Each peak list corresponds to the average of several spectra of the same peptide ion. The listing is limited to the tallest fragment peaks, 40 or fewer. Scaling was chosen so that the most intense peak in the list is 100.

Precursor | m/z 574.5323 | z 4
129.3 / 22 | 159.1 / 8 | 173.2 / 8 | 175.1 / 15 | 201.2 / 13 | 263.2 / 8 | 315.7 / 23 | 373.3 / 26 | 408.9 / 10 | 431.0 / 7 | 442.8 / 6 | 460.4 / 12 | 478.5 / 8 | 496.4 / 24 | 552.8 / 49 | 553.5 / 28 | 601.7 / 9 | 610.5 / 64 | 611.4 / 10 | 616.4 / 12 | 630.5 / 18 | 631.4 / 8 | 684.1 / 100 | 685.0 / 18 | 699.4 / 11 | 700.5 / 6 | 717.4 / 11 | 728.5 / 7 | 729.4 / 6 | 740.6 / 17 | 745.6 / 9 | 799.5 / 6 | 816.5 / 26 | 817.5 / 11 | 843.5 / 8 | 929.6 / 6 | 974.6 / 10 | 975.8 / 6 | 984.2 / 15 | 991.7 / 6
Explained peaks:
ion	m/z
y1 +R	175.1
y4 +WLR	630.5
y4^2+	315.7
y5 +D	745.6
y5^2+	373.3
y6^2+ +D	431.0
y7 +M	991.7
y7^2+	496.4
y8^2+ +I	552.8
y9^2+ +D	610.5
y10^2+ +F	684.1
y11^2+ +L	740.6
y15^2+	984.2
y16^3+ +K	699.4
b2 +VT	201.2
b7	816.5
b7^2+	408.9
b8 +L	929.6
y5-NH3	728.5
y6-NH3	843.5
b7-NH3	799.5
a2	173.2
Imm-W	159.1
y4 M+1	631.4
b7 M+1	817.5
Best hit: VTKEENDLFDIMDDWLRR
Match probability: 99%
Mods: none
Molecular formula: C100H155N27O33S
Calculated mass: 2294.1001 Da
Cleavages seen: 11 of 17
Order taken from the database: V1-T2, E4-D7, W15-R17

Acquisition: organism=Zea mays. Precursors were fragmented using HCD. Expect fragment mass errors of up to 0.5 m/z.